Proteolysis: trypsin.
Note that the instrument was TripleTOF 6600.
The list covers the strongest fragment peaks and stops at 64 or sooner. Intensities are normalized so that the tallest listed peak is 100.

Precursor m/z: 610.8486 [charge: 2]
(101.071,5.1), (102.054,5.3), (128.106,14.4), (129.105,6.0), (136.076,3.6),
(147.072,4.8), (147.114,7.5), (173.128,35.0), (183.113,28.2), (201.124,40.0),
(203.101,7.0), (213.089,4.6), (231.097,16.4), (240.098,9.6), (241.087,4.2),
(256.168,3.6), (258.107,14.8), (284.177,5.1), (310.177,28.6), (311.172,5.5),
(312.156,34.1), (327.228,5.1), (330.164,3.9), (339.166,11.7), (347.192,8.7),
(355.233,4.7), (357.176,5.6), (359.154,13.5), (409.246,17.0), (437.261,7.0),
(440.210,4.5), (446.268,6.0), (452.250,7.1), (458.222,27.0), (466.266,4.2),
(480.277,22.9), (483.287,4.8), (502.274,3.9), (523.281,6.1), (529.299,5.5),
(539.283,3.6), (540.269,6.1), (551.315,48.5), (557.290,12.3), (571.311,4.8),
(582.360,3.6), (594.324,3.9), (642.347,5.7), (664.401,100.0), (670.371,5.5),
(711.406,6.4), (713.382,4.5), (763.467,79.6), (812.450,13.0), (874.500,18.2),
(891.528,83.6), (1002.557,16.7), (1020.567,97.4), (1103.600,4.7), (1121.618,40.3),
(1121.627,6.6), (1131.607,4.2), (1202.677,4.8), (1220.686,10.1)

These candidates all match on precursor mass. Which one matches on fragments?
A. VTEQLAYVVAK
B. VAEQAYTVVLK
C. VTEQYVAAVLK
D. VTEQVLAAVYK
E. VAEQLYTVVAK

Choice D (VTEQVLAAVYK). Ion matches (b and y): 11 for A, 2 for B, 9 for C, 17 for D and 2 for E.

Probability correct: 0.99
Identified fragments: y1 147.114, y2 310.177, y3 409.246, y4 480.277, y5 551.315, y6 664.401, y7 763.467, y8 891.528, y8^2+ 446.268, y9 1020.567, y10 1121.618, b2 201.124, b3 330.164, b4 458.222, b5 557.290, b6 670.371, b8 812.450, y8-NH3 874.500, y9-H2O 1002.557, y9-NH3^2+ 502.274, y10-H2O 1103.600, b2-H2O 183.113, b3-H2O 312.156, b4-H2O 440.210, b5-H2O 539.283, b5-NH3 540.269, a2 173.128, a5 529.299, parent 1220.686, int(TE-CO) 203.101, int(TE-H2O) 213.089, int(TE) 231.097, int(EQ-H2O) 240.098, int(EQ) 258.107, int(EQV-H2O) 339.166, int(VLAA) 355.233, int(EQV) 357.176, int(TEQ) 359.154, imm. Q 101.071, imm. E 102.054, imm. Y 136.076